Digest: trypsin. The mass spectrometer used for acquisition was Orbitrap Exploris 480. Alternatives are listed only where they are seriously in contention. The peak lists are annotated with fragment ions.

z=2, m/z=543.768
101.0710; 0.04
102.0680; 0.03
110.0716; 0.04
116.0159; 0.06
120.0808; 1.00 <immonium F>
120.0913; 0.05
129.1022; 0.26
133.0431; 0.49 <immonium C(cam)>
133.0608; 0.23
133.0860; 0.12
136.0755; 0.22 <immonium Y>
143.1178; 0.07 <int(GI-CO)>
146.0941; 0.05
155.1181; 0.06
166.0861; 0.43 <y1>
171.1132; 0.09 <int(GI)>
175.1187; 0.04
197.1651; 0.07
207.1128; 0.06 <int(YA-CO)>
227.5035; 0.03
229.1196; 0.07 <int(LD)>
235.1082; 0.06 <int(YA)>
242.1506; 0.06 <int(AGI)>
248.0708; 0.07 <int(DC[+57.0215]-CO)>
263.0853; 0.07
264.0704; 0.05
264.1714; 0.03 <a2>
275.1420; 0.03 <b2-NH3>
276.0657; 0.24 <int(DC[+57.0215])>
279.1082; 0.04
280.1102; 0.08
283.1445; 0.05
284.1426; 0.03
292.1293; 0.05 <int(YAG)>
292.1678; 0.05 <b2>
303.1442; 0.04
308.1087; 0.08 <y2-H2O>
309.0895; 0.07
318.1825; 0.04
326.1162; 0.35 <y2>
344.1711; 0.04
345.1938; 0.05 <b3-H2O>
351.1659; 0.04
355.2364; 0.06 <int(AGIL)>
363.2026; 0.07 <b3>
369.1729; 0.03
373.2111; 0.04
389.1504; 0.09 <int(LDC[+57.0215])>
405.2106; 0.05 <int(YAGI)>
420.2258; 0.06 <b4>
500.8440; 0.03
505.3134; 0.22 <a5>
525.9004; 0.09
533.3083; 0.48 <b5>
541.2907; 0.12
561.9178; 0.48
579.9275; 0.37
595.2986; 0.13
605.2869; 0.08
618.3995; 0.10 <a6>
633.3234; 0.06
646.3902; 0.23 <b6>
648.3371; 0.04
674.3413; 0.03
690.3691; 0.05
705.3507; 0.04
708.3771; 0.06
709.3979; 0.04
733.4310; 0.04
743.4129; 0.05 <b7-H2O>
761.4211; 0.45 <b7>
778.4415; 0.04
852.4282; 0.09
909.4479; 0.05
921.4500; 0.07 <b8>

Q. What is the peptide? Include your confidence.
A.
#1 KYAGILDC[+57.0215]F, probability 99%

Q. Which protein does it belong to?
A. ADP,ATP carrier protein 2 (PET9, P18239), residues 66 to 74.

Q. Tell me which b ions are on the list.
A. b2, b3, b4, b5, b6, b7 and b8.

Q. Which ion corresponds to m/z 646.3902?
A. Ion b6 is the peak at m/z 646.3902: the first 6 residues (KYAGIL), charge 1+.